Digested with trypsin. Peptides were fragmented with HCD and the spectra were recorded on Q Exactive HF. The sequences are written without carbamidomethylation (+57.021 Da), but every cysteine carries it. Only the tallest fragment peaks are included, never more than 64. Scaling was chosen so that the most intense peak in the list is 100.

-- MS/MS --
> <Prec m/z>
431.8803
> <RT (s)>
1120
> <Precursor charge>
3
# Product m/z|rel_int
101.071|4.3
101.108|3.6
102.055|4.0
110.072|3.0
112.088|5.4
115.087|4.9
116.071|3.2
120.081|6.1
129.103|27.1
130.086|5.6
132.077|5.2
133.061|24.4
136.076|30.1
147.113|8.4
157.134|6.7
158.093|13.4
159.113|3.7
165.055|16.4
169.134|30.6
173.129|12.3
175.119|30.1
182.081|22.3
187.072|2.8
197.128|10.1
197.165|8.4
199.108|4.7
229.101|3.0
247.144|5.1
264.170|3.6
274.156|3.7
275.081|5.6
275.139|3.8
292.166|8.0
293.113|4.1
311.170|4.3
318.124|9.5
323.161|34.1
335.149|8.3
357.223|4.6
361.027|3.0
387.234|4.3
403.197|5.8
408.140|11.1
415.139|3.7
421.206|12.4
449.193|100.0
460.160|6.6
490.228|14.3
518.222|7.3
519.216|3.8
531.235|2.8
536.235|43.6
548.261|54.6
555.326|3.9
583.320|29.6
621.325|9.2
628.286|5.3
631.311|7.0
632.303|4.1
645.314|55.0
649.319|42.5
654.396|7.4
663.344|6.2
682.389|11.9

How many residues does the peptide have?
Its length is 10 residues.

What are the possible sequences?
KYEDLPVNCR - confident

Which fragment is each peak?
101.11,a1
102.06,imm E
112.09,imm R-NH3
136.08,imm Y
158.09,y1-NH3
169.13,int PV-CO
175.12,y1
197.13,int PV
264.17,a2
274.16,b2-H2O
275.08,int NC
275.14,b2-NH3
292.17,b2
293.11,int YE
311.17,int PVN
318.12,y2-NH3
323.16,y5++
335.15,y2
403.20,b3-H2O
408.14,int YED
421.21,b3
449.19,y3
518.22,b4-H2O
531.24,y4-NH3
536.24,b4
548.26,y4
621.33,a5
628.29,y5-NH3
631.31,b5-H2O
645.31,y5
649.32,b5

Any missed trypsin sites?
1 in total, after K1.

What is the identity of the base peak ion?
You are looking at y3 at m/z 449.193, which corresponds to the last 3 residues (NCR), charge 1+.

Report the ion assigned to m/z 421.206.
The signal at m/z 421.206 corresponds to b3, namely the first 3 residues (KYE), charge 1+.